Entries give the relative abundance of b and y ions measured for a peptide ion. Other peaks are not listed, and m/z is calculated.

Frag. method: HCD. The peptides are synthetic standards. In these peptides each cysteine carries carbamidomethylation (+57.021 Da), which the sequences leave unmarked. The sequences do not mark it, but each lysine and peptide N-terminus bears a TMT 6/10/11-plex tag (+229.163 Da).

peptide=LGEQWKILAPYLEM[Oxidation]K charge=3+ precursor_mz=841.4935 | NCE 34
343.254;90 "b1+"
376.276;90 "y1+"
400.276;30 "b2+"
513.281;100 "y6++"
523.311;60 "y2+"
529.318;70 "b3+"
548.799;20 "y7++"
600.861;400 "b6++"
652.354;60 "y3+"
657.403;529 "b7++"
713.945;799 "b8++"
749.463;999 "b9++"
765.438;40 "y4+"
797.990;20 "b10++"
840.512;20 "y10++"
843.456;20 "b5+"
879.521;80 "b11++"
928.501;10 "y5+"
933.552;10 "y11++"
936.063;50 "b12++"
997.581;20 "y12++"
1000.585;50 "b13++"
1025.554;140 "y6+"
1090.613;10 "y14++"
1096.591;50 "y7+"
1209.675;20 "y8+"
1313.798;20 "b7+"
1426.882;10 "b8+"
1497.919;20 "b9+"

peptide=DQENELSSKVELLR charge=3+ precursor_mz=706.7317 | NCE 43
175.119;999 "y1+"
288.203;100 "y2+"
345.197;699 "b1+"
401.287;340 "y3+"
473.256;300 "b2+"
493.832;20 "y6++"
530.330;100 "y4+"
537.348;40 "y7++"
580.864;50 "y8++"
602.298;310 "b3+"
629.398;100 "y5+"
637.406;80 "y9++"
701.927;30 "y10++"
716.341;270 "b4+"
745.399;130 "b9++"
758.948;40 "y11++"
794.933;70 "b10++"
823.470;20 "y12++"
845.384;320 "b5+"
859.454;140 "b11++"
887.499;50 "y13++"
915.996;30 "b12++"
958.468;100 "b6+"
972.538;90 "b13++"
1045.500;50 "b7+"
1073.688;30 "y7+"
1132.532;30 "b8+"
1160.720;70 "y8+"
1273.804;40 "y9+"
1402.847;10 "y10+"
1516.890;10 "y11+"

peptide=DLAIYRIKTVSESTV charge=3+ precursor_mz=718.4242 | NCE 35
118.086;291 "y1+"
219.134;770 "y2+"
306.166;83 "y3+"
345.197;854 "b1+"
458.281;333 "b2+"
481.287;291 "b6++"
529.318;666 "b3+"
642.402;729 "b4+"
716.458;83 "b8++"
756.435;104 "y11++"
766.982;125 "b9++"
812.977;104 "y12++"
816.516;146 "b10++"
848.496;187 "y13++"
860.032;166 "b11++"
905.038;999 "y14++"
924.553;645 "b12++"
968.069;437 "b13++"
1018.593;146 "b14++"
1192.699;125 "y9+"

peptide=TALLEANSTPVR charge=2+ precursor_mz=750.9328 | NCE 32
175.119;826 "y1+"
274.187;20 "y2+"
331.218;826 "b1+"
337.185;20 "y6++"
371.240;347 "y3+"
402.255;897 "b2+"
472.288;163 "y4+"
515.339;938 "b3+"
559.320;112 "y5+"
628.423;734 "b4+"
673.363;184 "y6+"
744.400;979 "y7+"
757.466;968 "b5+"
828.503;428 "b6+"
873.442;693 "y8+"
942.546;326 "b7+"
986.527;846 "y9+"
1029.578;306 "b8+"
1099.611;662 "y10+"
1130.625;489 "b9+"
1170.648;999 "y11+"
1227.678;51 "b10+"
1326.747;275 "b11+"

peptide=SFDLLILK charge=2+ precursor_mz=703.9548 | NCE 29
317.202;150 "b1+"
376.276;420 "y1+"
464.271;60 "b2+"
489.360;380 "y2+"
579.298;999 "b3+"
602.444;400 "y3+"
692.382;260 "b4+"
715.528;260 "y4+"
805.466;390 "b5+"
828.612;799 "y5+"
918.550;450 "b6+"
943.639;60 "y6+"
1031.634;250 "b7+"
1090.707;140 "y7+"

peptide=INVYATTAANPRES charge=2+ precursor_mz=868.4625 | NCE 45
343.254;579 "b1+"
391.194;40 "y3+"
457.297;999 "b2+"
488.246;320 "y4+"
556.366;549 "b3+"
602.289;60 "y5+"
673.326;50 "y6+"
719.429;330 "b4+"
744.363;60 "y7+"
790.466;180 "b5+"
845.411;40 "y8+"
891.514;80 "b6+"
946.459;40 "y9+"
992.561;40 "b7+"
1017.496;50 "y10+"
1180.559;40 "y11+"
1279.628;10 "y12+"
1393.671;20 "y13+"

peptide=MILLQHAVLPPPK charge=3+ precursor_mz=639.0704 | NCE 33
237.168;20 "y2++"
285.694;130 "y3++"
334.221;200 "y4++"
376.276;90 "y1+"
473.328;250 "y2+"
474.295;20 "b2+"
483.294;629 "b6++"
518.812;999 "b7++"
568.347;519 "b8++"
570.381;320 "y3+"
587.379;70 "b3+"
624.889;90 "b9++"
667.434;709 "y4+"
700.463;70 "b4+"
780.518;70 "y5+"
828.521;230 "b5+"
879.586;20 "y6+"
965.580;10 "b6+"
1036.617;20 "b7+"
1135.686;20 "b8+"
1248.770;20 "b9+"

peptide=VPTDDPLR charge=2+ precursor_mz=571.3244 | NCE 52
175.119;999 "y1+"
288.203;60 "y2+"
329.239;290 "b1+"
385.256;669 "y3+"
500.283;20 "y4+"
527.339;10 "b3+"
642.366;30 "b4+"
757.393;40 "b5+"

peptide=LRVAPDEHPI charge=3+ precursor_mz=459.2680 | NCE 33
229.155;999 "y2+"
250.181;30 "b2++"
335.234;20 "b4++"
441.274;659 "b6++"
495.256;20 "y4+"
505.795;709 "b7++"
574.325;659 "b8++"
669.461;10 "b4+"
707.336;20 "y6+"
881.541;110 "b6+"
1010.583;230 "b7+"

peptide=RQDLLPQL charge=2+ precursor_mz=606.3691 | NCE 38
132.102;41 "y1+"
260.160;204 "y2+"
357.213;999 "y3+"
371.724;734 "b4++"
386.271;102 "b1+"
428.266;815 "b5++"
470.297;41 "y4+"
476.793;510 "b6++"
514.330;20 "b2+"
540.822;448 "b7++"
629.357;530 "b3+"
742.441;408 "b4+"
855.525;510 "b5+"

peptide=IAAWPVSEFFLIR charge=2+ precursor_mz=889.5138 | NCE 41
175.119;450 "y1+"
288.203;60 "y2+"
343.254;599 "b1+"
401.287;60 "y3+"
414.291;909 "b2+"
485.328;999 "b3+"
548.355;70 "y4+"
671.408;569 "b4+"
695.424;280 "y5+"
768.461;10 "b5+"
824.466;40 "y6+"
867.529;100 "b6+"
911.499;90 "y7+"
954.561;40 "b7+"
1010.567;60 "y8+"
1083.604;110 "b8+"
1107.620;629 "y9+"
1230.672;50 "b9+"
1293.699;180 "y10+"
1364.736;140 "y11+"
1377.740;10 "b10+"
1435.773;290 "y12+"

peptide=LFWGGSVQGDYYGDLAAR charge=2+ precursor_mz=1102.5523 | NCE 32
175.119;260 "y1+"
246.156;50 "y2+"
317.193;100 "y3+"
343.254;809 "b1+"
430.277;999 "y4+"
490.323;769 "b2+"
545.304;50 "y5+"
602.326;70 "y6+"
676.402;330 "b3+"
733.423;180 "b4+"
765.389;80 "y7+"
790.445;120 "b5+"
877.477;210 "b6+"
928.452;629 "y8+"
976.545;160 "b7+"
1043.479;30 "y9+"
1100.501;150 "y10+"
1104.604;160 "b8+"
1161.625;30 "b9+"
1228.559;80 "y11+"
1276.652;260 "b10+"
1327.628;60 "y12+"
1414.660;40 "y13+"
1439.716;30 "b11+"
1471.681;50 "y14+"
1528.703;140 "y15+"
1714.782;50 "y16+"
1774.827;30 "b14+"
1861.850;30 "y17+"

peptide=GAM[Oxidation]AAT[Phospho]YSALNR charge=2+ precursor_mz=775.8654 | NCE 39
175.119;999 "y1+"
287.192;370 "b1+"
289.162;130 "y2+"
358.229;490 "b2+"
402.246;150 "y3+"
473.283;190 "y4+"
505.264;120 "b3+"
560.315;250 "y5+"
576.301;120 "b4+"
647.338;120 "b5+"
723.378;450 "y6+"